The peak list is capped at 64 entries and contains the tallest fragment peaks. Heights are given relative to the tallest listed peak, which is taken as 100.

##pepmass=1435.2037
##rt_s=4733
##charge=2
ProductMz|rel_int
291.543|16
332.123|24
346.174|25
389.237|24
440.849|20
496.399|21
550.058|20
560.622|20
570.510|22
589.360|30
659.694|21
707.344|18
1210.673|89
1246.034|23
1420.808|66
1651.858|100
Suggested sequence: DSFYC[Carbamidomethyl]SPFTISGSPLPYTFITVEIK (tentative, 60%) or something unlisted (tentative, 40%)
Fragment annotation: 332.12 = b3-H2O, 346.17 = int PFT, 389.24 = y3, 589.36 = y5, 1210.67 = y10, 1420.81 = y12

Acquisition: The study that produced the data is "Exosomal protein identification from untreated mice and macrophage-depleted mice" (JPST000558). The sample originates from Mus musculus. Experimental condition: material: plasma-derived exosomes; treatment: untreated. The proteins were cleaved with trypsin. Recorded on Q Exactive.